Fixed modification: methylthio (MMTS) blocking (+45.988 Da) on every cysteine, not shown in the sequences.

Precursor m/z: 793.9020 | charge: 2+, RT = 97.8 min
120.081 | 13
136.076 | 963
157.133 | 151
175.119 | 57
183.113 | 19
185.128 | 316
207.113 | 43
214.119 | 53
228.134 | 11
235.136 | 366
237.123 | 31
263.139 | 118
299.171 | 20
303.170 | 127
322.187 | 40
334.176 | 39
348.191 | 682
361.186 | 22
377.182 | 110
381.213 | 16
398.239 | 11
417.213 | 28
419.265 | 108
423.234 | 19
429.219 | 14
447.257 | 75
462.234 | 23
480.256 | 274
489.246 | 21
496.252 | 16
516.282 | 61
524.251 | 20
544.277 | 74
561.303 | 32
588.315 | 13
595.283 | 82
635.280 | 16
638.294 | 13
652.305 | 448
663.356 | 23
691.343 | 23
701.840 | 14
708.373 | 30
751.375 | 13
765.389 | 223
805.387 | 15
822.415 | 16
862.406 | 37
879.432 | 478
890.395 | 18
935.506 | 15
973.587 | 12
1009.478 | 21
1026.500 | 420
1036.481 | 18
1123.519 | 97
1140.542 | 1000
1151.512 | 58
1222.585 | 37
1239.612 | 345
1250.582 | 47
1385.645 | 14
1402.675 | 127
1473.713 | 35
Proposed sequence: LAYVNFNLGDGTFR
Confidence: 99%
Precursor error: +0.3 ppm; Bond coverage: 13 of 13; Precursor neutral mass: 1585.789 Da
Ion assignments: y1 at 175.119 | y2 at 322.187 | y3 at 423.234 | y4 at 480.256 | y5 at 595.283 | y6 at 652.305 | y7 at 765.389 | y8 at 879.432 | y9 at 1026.500 | y10 at 1140.542 | y11 at 1239.612 | y12 at 1402.675 | y12(2+) at 701.840 | y13 at 1473.713 | b2 at 185.128 | b3 at 348.191 | b4 at 447.257 | b5 at 561.303 | b6 at 708.373 | b7 at 822.415 | b8 at 935.506 | y6-NH3 at 635.280 | y8-NH3 at 862.406 | y9-NH3 at 1009.478 | y10-NH3 at 1123.519 | y11-NH3 at 1222.585 | y12-NH3 at 1385.645 | b5-NH3 at 544.277 | b6-NH3 at 691.343 | b7-NH3 at 805.387 | a2 at 157.133 | a4 at 419.265 | int VN at 214.119 | int NL at 228.134 | int YV at 263.139 | int AYV at 334.176 | int VNF at 361.186 | int YVN at 377.182 | int NFNL at 489.246 | int YVNF at 524.251 | immonium F at 120.081 | immonium Y at 136.076

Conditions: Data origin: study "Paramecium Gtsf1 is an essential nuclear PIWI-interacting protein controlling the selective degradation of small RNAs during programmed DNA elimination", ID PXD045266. The origin of the sample is Paramecium triaurelia. Recorded for this sample: strain: 51; material: whole cells; time: about 1.5 h before onset of autogamy; extract: anti-FLAG immunoprecipitation. Cleavage enzyme: trypsin. Instrument of acquisition: LTQ Orbitrap Elite.